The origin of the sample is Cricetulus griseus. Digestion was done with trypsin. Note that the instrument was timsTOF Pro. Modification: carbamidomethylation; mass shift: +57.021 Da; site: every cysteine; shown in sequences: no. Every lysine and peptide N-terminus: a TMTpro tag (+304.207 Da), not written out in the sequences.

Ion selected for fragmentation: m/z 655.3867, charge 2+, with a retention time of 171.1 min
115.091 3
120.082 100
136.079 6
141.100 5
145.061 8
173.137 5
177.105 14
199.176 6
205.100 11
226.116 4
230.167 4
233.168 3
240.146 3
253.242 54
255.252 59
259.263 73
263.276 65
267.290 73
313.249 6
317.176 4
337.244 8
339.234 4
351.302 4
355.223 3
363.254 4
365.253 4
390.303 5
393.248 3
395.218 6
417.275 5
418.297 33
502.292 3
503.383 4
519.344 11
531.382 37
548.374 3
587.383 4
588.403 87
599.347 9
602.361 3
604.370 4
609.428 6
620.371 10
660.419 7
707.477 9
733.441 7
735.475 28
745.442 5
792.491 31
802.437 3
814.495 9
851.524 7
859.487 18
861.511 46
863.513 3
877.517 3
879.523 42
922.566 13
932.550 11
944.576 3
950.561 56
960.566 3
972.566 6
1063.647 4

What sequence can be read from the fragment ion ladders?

In neutral form, the 2+ precursor at m/z 655.3867 has a mass of 1308.759 Da.

b series, read from the N-terminus, starting from a proton (1.007):
b1 418.297: +417.290 = L/I with the terminal +304.21
b2 531.382: +113.085 = L/I
b3 588.403: +57.021 = G
b4 735.475: +147.072 = F
b5 792.491: +57.016 = G
b6 879.523: +87.032 = S
b7 950.561: +71.038 = A
b8 1063.647: +113.086 = L/I
The whole peptide (MH+ - H2O) lies 228.11 above the last b ion, matching a gap consistent with D + L/I, or E + V, or M + P

These steps get as far as LLGFGSAL<gap 228.11>, leaving the gaps open. Read L as L or I.

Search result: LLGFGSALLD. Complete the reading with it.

LD weighs 228.111, for the gap of 228.11.
Total: 1308.761 Da calculated, 1308.759 Da from the precursor.

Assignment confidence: firm, 99%
Peak annotations: [(120.082, "immonium F"), (145.061, "GS internal"), (390.303, "a1"), (418.297, "b1"), (503.383, "a2"), (531.382, "b2"), (588.403, "b3"), (707.477, "a4"), (735.475, "b4"), (792.491, "b5"), (851.524, "a6"), (861.511, "b6-H2O"), (879.523, "b6"), (922.566, "a7"), (932.550, "b7-H2O"), (950.561, "b7"), (1063.647, "b8")]